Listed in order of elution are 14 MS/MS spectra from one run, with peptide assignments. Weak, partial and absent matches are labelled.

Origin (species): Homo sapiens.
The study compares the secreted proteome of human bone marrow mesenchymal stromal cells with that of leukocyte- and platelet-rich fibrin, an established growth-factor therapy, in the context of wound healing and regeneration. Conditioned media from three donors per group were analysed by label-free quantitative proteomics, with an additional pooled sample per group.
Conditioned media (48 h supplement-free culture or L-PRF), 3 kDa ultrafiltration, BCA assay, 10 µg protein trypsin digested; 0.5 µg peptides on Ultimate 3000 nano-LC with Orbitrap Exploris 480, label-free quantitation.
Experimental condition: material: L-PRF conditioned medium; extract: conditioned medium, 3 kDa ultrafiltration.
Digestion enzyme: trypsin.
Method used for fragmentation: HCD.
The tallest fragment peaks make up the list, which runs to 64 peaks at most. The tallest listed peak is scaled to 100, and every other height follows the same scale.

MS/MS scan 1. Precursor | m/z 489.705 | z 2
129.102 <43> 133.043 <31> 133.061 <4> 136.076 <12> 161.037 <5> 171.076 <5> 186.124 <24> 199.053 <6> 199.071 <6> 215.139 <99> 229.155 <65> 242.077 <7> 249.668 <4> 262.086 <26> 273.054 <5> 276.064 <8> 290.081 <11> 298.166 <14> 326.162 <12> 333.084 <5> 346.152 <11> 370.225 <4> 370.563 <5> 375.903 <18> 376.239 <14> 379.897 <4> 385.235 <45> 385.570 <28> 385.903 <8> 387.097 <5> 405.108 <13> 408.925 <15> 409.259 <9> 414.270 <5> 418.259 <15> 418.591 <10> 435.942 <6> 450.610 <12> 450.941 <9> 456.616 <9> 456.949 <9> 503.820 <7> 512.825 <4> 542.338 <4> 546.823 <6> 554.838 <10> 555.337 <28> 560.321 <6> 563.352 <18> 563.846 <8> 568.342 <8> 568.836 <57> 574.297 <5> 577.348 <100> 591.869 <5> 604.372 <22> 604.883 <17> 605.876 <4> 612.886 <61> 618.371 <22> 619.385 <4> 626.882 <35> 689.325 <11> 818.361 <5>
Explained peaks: 133.043: a(1) | 229.155: y(2) | 262.086: a(2) | 290.081: b(2) | 387.097: b(3)-H2O | 405.108: b(3) | 414.270: y(4) | 574.297: y(5) | 689.325: y(6) | 818.361: y(7)
Top candidate: C[Carbamidomethyl]EDC[Carbamidomethyl]GKPL
Probability: 80%

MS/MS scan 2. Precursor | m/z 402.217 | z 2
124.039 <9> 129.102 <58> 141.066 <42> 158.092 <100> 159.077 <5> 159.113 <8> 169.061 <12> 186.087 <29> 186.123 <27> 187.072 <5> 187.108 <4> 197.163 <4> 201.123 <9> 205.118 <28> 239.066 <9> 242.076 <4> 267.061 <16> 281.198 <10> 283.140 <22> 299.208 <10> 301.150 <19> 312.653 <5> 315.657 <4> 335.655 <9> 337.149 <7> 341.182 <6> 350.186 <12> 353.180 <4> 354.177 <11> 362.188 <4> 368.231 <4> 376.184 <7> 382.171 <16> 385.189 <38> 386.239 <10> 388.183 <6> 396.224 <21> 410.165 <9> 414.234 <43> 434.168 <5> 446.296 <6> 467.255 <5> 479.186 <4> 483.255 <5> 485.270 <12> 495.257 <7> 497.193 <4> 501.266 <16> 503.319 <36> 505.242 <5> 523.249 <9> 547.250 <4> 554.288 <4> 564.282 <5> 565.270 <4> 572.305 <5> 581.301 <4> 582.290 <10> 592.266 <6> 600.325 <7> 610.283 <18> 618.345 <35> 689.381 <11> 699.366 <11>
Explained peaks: 158.092: a(2) | 169.061: b(2)-NH3 | 186.087: b(2) | 187.108: y(2)-H2O | 205.118: y(2) | 299.208: int(GKL) | 301.150: int(DGK) | 386.239: int(GKLS) | 414.234: int(DGKL) | 446.296: y(4) | 503.319: y(5) | 581.301: b(6)-H2O | 582.290: b(6)-NH3 | 618.345: y(6) | 689.381: y(7)
Top candidate: NADGKLSV
Probability: 99%

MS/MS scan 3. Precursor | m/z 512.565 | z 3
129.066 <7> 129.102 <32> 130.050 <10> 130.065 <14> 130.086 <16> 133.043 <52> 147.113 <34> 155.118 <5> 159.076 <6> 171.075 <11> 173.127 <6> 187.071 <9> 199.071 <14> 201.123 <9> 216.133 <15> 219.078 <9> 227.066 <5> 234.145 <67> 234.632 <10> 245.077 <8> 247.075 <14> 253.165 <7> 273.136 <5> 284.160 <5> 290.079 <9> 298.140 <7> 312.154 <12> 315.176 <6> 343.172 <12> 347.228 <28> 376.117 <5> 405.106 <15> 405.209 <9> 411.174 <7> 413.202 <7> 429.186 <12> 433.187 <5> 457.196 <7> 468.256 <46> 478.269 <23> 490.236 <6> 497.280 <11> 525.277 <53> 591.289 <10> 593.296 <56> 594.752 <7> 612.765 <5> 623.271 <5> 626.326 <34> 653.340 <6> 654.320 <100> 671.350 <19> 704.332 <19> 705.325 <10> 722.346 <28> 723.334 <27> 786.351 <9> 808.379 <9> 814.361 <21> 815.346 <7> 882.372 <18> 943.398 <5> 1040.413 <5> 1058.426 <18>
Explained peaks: 129.102: y(1)-H2O | 130.086: y(1)-NH3 | 133.043: C(cam) immonium | 147.113: y(1) | 159.076: int(GE-CO) | 171.075: a(2) | 173.127: int(LS-CO) | 187.071: int(GE) | 199.071: b(2) | 201.123: int(LS) | 216.133: y(2)-H2O | 219.078: int(DM-CO) | 227.066: int(ED-H2O) | 234.145: y(2) | 234.632: b(4)++ | 245.077: int(ED) | 247.075: int(DM) | 284.160: a(3) | 290.079: int(EC[Carbamidomethyl]) | 312.154: b(3) | 343.172: int(RGE) | 347.228: y(3) | 376.117: int(EDM) | 405.106: int(C[Carbamidomethyl]ED) | 468.256: b(4) | 478.269: y(4) | 497.280: a(5) | 525.277: b(5) | 593.296: y(5) | 612.765: y(10)++ | 626.326: a(6) | 654.320: b(6) | 704.332: y(6)-H2O | 882.372: y(7) | 943.398: b(8) | 1040.413: b(9)-H2O | 1058.426: b(9)
Top candidate: ES[Dehydrated]LRGEC[Carbamidomethyl]EDMLSK
Probability: 45%
Next best: E[Dehydrated]SLRGEC[Carbamidomethyl]EDMLSK - 20%; ESLRGE[Dehydrated]C[Carbamidomethyl]EDMLSK - 20%
These differ only in where the modification sits.

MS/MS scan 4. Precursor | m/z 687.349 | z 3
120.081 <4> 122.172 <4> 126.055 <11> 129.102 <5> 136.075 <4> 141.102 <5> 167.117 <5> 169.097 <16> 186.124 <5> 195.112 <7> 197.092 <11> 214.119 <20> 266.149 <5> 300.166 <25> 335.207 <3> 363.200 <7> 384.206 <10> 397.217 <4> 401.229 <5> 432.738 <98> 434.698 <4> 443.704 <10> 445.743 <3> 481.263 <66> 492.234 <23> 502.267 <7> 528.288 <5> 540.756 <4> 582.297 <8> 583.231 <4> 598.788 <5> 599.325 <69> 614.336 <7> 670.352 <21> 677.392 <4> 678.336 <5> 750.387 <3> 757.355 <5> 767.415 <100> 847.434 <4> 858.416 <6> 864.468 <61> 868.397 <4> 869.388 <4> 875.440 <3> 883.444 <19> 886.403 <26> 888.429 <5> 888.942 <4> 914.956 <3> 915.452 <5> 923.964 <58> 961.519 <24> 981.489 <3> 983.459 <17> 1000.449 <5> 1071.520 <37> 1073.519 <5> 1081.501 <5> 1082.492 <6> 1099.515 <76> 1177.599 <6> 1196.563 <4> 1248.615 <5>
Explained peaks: 120.081: F immonium | 141.102: int(PA-CO) | 167.117: int(PP-CO) | 169.097: int(PA) | 186.124: a(2) | 195.112: int(PP) | 197.092: b(2)-NH3 | 214.119: b(2) | 266.149: int(PPA) | 300.166: y(6)++ | 363.200: int(PPPA) | 401.229: int(PFR) | 432.738: y(9)++ | 481.263: y(10)++ | 502.267: y(5) | 582.297: y(6)-NH3 | 583.231: int(PGDSEP) | 598.788: b(11)++ | 599.325: y(6) | 614.336: b(5) | 750.387: y(8)-NH3 | 767.415: y(8) | 847.434: y(9)-NH3 | 864.468: y(9) | 875.440: y(17)++ | 883.444: b(8) | 914.956: y(18)-H2O++ | 915.452: y(18)-NH3++ | 923.964: y(18)++ | 961.519: y(10) | 1071.520: a(10) | 1081.501: b(10)-H2O | 1082.492: b(10)-NH3 | 1099.515: b(10) | 1177.599: y(12) | 1196.563: b(11)
Top candidate: VNPFRPGDSEPPPAPGAQRA
Probability: 99%

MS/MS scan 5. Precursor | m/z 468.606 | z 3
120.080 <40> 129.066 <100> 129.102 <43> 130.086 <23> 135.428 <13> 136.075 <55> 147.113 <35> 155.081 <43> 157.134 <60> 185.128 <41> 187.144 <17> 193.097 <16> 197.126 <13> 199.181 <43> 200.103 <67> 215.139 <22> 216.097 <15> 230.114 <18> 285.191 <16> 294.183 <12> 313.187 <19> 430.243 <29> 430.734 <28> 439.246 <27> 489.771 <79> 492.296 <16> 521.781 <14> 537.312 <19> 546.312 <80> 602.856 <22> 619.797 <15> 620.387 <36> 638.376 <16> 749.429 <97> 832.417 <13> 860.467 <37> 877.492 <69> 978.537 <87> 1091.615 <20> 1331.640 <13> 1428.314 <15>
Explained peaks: 120.080: F immonium | 129.066: b(2) | 129.102: y(1)-H2O | 130.086: y(1)-NH3 | 147.113: y(1) | 157.134: int(AL-CO) | 185.128: int(AL) | 187.144: int(LT-CO) | 200.103: b(3) | 215.139: int(LT) | 230.114: int(TQ) | 285.191: a(4) | 294.183: y(2) | 313.187: b(4) | 430.243: y(7)-H2O++ | 430.734: y(7)-NH3++ | 439.246: y(7)++ | 489.771: y(8)++ | 537.312: y(9)-H2O++ | 546.312: y(9)++ | 602.856: y(10)++ | 620.387: y(5) | 638.376: y(11)++ | 749.429: y(6) | 860.467: y(7)-NH3 | 877.492: y(7) | 978.537: y(8) | 1091.615: y(9)
Top candidate: GAALLTQEGRIFK
Probability: 99%

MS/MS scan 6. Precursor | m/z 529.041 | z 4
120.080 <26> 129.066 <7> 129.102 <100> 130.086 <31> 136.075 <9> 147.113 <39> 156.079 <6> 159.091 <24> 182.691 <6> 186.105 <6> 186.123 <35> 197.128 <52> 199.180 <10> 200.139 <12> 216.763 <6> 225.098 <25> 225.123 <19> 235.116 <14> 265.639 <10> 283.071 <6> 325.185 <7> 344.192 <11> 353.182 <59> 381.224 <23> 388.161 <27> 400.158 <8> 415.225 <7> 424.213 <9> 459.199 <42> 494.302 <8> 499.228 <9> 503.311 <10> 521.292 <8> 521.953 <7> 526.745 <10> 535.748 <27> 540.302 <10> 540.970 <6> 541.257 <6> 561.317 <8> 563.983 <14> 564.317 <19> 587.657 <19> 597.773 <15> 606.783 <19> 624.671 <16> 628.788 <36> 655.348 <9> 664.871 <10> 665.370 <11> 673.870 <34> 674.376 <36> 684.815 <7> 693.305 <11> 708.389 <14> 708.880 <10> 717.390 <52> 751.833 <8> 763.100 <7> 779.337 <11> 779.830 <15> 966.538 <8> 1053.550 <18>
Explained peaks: 129.102: y(1)-H2O | 130.086: y(1)-NH3 | 147.113: y(1) | 197.128: a(2) | 225.123: b(2) | 325.185: a(3) | 344.192: int(AGKS) | 353.182: b(3) | 381.224: y(3) | 424.213: b(4) | 494.302: y(4) | 503.311: y(8)++ | 521.292: y(13)+++ | 540.302: y(14)+++ | 563.983: y(15)+++ | 564.317: y(15)+++ M+1 | 587.657: y(16)+++ | 664.871: y(11)-H2O++ | 665.370: y(11)-NH3++ | 673.870: y(11)++ | 674.376: y(11)++ M+1 | 708.389: y(12)-H2O++ | 708.880: y(12)-NH3++ | 717.390: y(12)++
Top candidate: [Glu->pyro-Glu]-ELQAAGKSPEDLERLLPHK
Probability: 60%

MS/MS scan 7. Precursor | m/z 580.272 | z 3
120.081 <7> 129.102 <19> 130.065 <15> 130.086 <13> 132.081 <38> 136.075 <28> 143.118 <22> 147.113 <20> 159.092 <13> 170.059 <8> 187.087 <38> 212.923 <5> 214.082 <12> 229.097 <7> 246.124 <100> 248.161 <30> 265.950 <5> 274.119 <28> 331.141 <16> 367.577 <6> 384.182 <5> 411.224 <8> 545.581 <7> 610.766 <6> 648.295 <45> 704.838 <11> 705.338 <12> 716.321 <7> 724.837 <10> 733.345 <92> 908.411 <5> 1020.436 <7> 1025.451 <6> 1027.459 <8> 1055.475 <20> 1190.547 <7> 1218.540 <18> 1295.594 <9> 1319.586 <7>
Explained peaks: 120.081: F immonium | 129.102: y(1)-H2O | 130.086: y(1)-NH3 | 136.075: Y immonium | 147.113: y(1) | 159.092: W immonium | 246.124: a(2) | 248.161: y(2) | 274.119: b(2) | 331.141: b(3) | 411.224: y(3) | 648.295: y(11)++ | 704.838: y(12)++ | 705.338: y(12)++ M+1 | 724.837: y(13)-NH3++ | 733.345: y(13)++ | 1295.594: y(11)
Top candidate: SWGIGC[Carbamidomethyl]SRGYGFYTK
Probability: 90%

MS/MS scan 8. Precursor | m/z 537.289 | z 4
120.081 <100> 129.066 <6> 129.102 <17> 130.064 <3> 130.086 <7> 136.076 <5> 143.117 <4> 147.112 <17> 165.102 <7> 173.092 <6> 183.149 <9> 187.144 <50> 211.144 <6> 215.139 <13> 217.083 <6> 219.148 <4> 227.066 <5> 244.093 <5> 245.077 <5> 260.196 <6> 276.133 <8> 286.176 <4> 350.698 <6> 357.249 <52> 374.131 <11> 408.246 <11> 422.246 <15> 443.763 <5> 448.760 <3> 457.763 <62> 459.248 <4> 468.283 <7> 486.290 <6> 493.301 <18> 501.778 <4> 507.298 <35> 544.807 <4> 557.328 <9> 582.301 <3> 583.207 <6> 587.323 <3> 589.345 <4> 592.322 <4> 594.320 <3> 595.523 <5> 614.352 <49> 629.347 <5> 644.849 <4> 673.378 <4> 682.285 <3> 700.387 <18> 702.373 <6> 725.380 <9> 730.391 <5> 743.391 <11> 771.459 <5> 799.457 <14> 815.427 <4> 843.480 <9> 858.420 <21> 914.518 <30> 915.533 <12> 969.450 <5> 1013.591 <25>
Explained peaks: 120.081: F immonium | 129.066: int(GA) | 129.102: y(1)-H2O | 130.086: y(1)-NH3 | 147.112: y(1) | 183.149: int(PL-CO) | 187.144: a(2) | 211.144: int(PL) | 215.139: b(2) | 217.083: int(DE-CO) | 227.066: int(DE-H2O) | 244.093: int(QD) | 245.077: int(DE) | 260.196: y(2) | 276.133: int(FQ) | 286.176: b(3) | 357.249: y(3) | 422.246: b(8)++ | 448.760: b(9)-H2O++ | 457.763: b(9)++ | 459.248: int(ALHH) | 468.283: y(4)-H2O | 486.290: y(4) | 507.298: b(10)++ | 557.328: y(5) | 614.352: y(6) | 673.378: b(6) | 702.373: b(13)++ | 725.380: y(7)-H2O | 730.391: b(7) | 743.391: y(7) | 843.480: b(8) | 858.420: y(8) | 914.518: b(9) | 969.450: y(9)-NH3 | 1013.591: b(10)
Top candidate: TIALHHGLAVFQDEGAEPLK
Probability: 99%

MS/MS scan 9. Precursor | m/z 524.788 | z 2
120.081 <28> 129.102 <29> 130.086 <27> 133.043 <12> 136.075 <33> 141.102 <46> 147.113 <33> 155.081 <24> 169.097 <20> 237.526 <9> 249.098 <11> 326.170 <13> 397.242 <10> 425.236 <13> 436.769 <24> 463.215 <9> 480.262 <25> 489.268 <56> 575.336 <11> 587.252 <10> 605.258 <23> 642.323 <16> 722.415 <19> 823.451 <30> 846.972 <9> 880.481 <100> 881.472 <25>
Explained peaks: 120.081: F immonium | 129.102: y(1)-H2O | 130.086: y(1)-NH3 | 141.102: a(2) | 147.113: y(1) | 155.081: int(PG) | 169.097: b(2) | 463.215: int(FSDL) | 480.262: y(9)-H2O++ | 489.268: y(9)++ | 575.336: y(5) | 605.258: int(PGTFSD) | 722.415: y(6) | 823.451: y(7) | 880.481: y(8)
Top candidate: APGTFSDLIK
Probability: 99%

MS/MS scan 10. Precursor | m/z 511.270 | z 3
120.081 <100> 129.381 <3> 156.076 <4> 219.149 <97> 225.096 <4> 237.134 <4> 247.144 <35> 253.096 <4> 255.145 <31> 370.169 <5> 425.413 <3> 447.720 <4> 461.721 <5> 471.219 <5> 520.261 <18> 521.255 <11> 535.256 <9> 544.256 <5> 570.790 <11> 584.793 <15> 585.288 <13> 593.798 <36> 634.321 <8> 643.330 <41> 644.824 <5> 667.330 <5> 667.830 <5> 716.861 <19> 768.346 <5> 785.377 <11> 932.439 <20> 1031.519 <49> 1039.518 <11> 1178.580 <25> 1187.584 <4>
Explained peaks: 120.081: F immonium | 219.149: a(2) | 237.134: y(2)-H2O | 247.144: b(2) | 255.145: y(2) | 370.169: y(3) | 471.219: y(4) | 520.261: y(9)++ | 584.793: y(10)-H2O++ | 585.288: y(10)-NH3++ | 593.798: y(10)++ | 634.321: y(11)-H2O++ | 643.330: y(11)++ | 716.861: y(12)++ | 768.346: y(7)-H2O | 1039.518: y(9)
Top candidate: VFVFPRESVTDHV
Probability: 99%

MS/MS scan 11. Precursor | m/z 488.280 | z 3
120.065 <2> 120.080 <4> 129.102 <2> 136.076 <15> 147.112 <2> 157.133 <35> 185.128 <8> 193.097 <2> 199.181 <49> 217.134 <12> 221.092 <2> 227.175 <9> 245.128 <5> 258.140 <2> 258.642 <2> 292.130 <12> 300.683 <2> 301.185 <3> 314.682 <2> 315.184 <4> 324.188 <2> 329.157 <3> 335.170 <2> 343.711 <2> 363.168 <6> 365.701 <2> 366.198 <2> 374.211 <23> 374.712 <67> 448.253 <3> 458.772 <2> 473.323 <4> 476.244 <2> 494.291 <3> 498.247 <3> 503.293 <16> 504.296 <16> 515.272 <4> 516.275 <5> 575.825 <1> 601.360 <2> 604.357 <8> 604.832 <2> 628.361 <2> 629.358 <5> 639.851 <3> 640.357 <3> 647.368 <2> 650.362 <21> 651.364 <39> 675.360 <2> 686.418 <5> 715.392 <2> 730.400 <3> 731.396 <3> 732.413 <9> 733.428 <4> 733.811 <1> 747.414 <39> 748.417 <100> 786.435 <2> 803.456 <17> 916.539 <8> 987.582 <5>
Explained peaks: 129.102: y(1)-H2O | 136.076: Y immonium | 147.112: y(1) | 157.133: a(2) | 185.128: b(2) | 292.130: int(AGY) | 363.168: int(AGYA) | 448.253: a(5) | 458.772: y(8)++ | 473.323: y(4) | 476.244: b(5) | 494.291: y(9)++ | 575.825: y(10)++ | 604.357: y(5) | 639.851: y(12)++ | 640.357: y(12)++ M+1 | 715.392: y(6)-NH3 | 731.396: b(8) | 732.413: y(6) | 786.435: y(7)-NH3 | 803.456: y(7) | 916.539: y(8) | 987.582: y(9)
Top candidate: AIAGYALAQMGRLK
Probability: 99%

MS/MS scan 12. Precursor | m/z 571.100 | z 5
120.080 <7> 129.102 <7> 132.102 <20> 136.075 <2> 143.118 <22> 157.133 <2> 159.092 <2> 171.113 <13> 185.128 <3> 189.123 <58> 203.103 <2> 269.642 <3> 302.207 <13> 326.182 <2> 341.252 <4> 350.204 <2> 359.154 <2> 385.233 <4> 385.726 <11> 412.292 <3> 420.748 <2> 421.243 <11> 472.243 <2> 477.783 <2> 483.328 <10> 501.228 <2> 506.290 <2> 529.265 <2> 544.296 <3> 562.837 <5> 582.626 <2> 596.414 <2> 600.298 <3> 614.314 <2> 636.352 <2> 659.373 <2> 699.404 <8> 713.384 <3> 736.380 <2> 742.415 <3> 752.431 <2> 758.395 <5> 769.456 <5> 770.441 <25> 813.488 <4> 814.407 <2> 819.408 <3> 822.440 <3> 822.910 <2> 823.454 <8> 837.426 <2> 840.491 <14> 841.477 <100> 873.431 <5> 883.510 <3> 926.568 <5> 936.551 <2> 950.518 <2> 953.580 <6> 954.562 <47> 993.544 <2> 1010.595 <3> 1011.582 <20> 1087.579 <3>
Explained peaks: 120.080: F immonium | 129.102: y(1)-H2O | 136.075: Y immonium | 472.243: y(4)-NH3 | 544.296: y(9)++ | 582.626: y(15)+++ | 636.352: y(11)++ | 659.373: y(6) | 736.380: b(7) | 758.395: y(13)++ | 814.407: y(14)-NH3++ | 819.408: b(8)-H2O | 822.440: y(7) | 822.910: y(14)++ | 837.426: b(8) | 873.431: y(15)++ | 950.518: y(8) | 1087.579: y(9)
Top candidate: FSHPPIGTVGLTEDEAIHKYGIENVK
Probability: 90%

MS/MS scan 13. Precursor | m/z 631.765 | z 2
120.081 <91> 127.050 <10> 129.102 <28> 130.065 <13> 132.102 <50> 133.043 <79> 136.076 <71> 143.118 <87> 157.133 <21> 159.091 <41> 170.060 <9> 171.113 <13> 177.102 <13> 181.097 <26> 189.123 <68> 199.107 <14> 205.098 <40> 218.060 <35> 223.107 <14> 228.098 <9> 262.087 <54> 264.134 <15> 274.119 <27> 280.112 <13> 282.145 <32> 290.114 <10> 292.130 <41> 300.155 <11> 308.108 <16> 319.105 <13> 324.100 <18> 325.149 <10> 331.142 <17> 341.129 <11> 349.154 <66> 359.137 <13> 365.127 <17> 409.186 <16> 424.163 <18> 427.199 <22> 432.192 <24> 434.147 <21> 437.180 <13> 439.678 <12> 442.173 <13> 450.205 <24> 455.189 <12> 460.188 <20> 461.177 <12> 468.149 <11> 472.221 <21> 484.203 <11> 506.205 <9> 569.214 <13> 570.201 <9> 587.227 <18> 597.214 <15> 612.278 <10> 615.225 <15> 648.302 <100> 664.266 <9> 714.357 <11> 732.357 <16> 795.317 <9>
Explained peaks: 120.081: F immonium | 132.102: y(1) | 133.043: C(cam) immonium | 136.076: Y immonium | 171.113: y(2)-H2O | 177.102: a(2) | 181.097: int(PT-H2O) | 189.123: y(2) | 199.107: int(PT) | 205.098: b(2) | 218.060: int(C[Carbamidomethyl]G) | 262.087: int(TC[Carbamidomethyl]) | 264.134: a(3) | 274.119: b(3)-H2O | 282.145: int(PTT-H2O) | 292.130: b(3) | 300.155: int(PTT) | 319.105: int(TC[Carbamidomethyl]G) | 324.100: int(YC[Carbamidomethyl]) | 331.142: y(3)-H2O | 341.129: int(C[Carbamidomethyl]PT-H2O) | 349.154: y(3) | 359.137: int(C[Carbamidomethyl]PT) | 427.199: a(4) | 432.192: y(4)-H2O | 437.180: b(4)-H2O | 450.205: y(4) | 455.189: b(4) | 460.188: int(C[Carbamidomethyl]PTT) | 587.227: a(5) | 597.214: b(5)-H2O | 615.225: b(5) | 648.302: y(6) | 795.317: b(7)-H2O
Top candidate: FGSYC[Carbamidomethyl]PTTC[Carbamidomethyl]GI
Probability: 99%

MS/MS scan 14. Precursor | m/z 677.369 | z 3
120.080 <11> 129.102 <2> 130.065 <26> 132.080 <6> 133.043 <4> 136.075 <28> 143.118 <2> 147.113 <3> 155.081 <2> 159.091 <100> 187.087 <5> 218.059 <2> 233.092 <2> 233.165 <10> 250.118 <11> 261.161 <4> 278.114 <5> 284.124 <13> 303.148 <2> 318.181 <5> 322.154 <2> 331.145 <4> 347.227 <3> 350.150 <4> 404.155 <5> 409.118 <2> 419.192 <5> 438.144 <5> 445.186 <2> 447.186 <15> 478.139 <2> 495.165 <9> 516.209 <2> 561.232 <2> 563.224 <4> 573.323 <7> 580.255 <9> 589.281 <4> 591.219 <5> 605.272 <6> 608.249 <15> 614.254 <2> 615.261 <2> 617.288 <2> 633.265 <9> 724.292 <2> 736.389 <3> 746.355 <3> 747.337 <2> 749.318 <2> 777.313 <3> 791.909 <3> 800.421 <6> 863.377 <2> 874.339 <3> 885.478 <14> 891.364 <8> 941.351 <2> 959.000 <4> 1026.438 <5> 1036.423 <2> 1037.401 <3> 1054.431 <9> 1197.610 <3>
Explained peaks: 120.080: F immonium | 129.102: y(1)-H2O | 147.113: y(1) | 233.165: a(2) | 261.161: b(2) | 318.181: b(3) | 347.227: y(3) | 573.323: y(5) | 736.389: y(13)++ | 791.909: y(14)-NH3++ | 800.421: y(14)++ | 885.478: y(16)++ | 959.000: y(17)++
Top candidate: IFGIQDGEQRISLPESLK
Probability: 90%